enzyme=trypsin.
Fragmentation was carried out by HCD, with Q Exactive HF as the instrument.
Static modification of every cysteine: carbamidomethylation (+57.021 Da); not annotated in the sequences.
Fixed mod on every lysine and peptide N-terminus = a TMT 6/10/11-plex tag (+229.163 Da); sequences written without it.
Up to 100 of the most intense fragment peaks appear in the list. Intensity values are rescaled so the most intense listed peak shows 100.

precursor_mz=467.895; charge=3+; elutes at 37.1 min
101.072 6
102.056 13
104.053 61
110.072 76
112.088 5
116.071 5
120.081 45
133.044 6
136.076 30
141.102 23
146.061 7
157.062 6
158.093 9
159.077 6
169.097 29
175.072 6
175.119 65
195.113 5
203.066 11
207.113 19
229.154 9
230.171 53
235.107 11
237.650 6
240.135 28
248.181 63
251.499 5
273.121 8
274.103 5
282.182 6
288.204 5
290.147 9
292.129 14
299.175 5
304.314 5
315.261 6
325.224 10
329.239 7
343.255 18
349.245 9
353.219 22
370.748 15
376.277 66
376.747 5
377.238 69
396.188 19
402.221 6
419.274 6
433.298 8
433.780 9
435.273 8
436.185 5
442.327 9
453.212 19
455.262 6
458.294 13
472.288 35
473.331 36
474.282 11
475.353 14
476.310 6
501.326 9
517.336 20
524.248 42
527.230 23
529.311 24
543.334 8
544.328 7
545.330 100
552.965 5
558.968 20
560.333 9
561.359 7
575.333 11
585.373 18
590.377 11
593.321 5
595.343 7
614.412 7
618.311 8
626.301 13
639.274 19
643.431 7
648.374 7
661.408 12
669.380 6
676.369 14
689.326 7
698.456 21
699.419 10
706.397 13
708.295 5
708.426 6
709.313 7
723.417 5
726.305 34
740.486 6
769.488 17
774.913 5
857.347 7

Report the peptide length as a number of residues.
Residue count: 10.

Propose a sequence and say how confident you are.
FPAMSDAYDR
Probability: 99%
Alternative assignments: none found

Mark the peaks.
| m/z | ion |
|---|---|
| 104.05 | imm. M |
| 112.09 | imm. R-NH3 |
| 120.08 | imm. F |
| 136.08 | imm. Y |
| 158.09 | y1-NH3 |
| 175.12 | y1 |
| 230.17 | whole tag |
| 273.12 | y2-NH3 |
| 274.10 | internal SDA |
| 290.15 | y2 |
| 349.25 | a1 |
| 377.24 | b1 |
| 436.19 | y3-NH3 |
| 453.21 | y3 |
| 517.34 | a3 |
| 524.25 | y4 |
| 545.33 | b3 |
| 639.27 | y5 |
| 648.37 | a4 |
| 676.37 | b4 |
| 708.30 | y6-H2O |
| 726.31 | y6 |
| 857.35 | y7 |

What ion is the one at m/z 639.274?
The peak at m/z 639.274 is assigned to y5, which represents the last 5 residues (DAYDR), charge 1+.

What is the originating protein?
Purine nucleoside phosphorylase (Pnp, P85973), residues 159 to 168.

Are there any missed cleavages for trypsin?
No missed sites.